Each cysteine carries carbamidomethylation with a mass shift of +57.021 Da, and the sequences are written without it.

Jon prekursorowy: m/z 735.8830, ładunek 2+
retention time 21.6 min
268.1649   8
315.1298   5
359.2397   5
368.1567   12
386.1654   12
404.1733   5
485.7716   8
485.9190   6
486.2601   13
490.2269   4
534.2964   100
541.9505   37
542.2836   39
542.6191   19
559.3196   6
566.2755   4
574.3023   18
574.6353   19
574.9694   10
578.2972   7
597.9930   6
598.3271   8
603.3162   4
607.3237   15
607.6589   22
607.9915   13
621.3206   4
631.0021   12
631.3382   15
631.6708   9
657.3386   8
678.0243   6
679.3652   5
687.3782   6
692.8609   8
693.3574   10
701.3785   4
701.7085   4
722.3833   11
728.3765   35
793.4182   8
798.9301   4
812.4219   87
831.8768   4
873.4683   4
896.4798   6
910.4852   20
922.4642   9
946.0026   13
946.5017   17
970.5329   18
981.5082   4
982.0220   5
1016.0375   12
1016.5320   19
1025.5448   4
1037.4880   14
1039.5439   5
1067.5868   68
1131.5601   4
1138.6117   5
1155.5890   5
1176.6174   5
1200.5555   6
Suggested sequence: STGSAPPSVVNDLAR [0.90]
Elemental formula: C61H103N19O23
Precursor mass error: +2.7 ppm
Matched intensity: 27%
Backbone bonds with an ion: 6 of 14
Source protein: Uncharacterized protein (MXAN_1705, Q1DBL7)
Protein positions: 182-196
Species: Myxococcus xanthus
Neutral mass: 1469.751 Da
Peak assignments: 359.2397 y3; 687.3782 y6; 873.4683 y8; 970.5329 y9; 485.7716 y9^2; 1067.5868 y10; 534.2964 y10^2; 1138.6117 y11; 404.1733 b5; 315.1298 b4-18; 386.1654 b5-18

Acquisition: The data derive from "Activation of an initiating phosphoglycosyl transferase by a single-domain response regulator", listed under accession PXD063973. Sample species: Myxococcus xanthus DK 1622. The study asks how the phosphorylated single-domain response regulator EpsW activates exopolysaccharide biosynthesis in Myxococcus xanthus. It compares whole-cell proteomes of an epsW deletion mutant and wild type, and uses MiniTurbo proximity labelling (mTurbo-EpsW versus an sfGFP-mTurbo control) in wild type, difE and difD difG mutant backgrounds to find EpsW interaction partners. The sample: strain: DK1622 background; material: cells. The protease used was trypsin. Acquisition details: instrument Orbitrap Exploris 480, fragmentation HCD.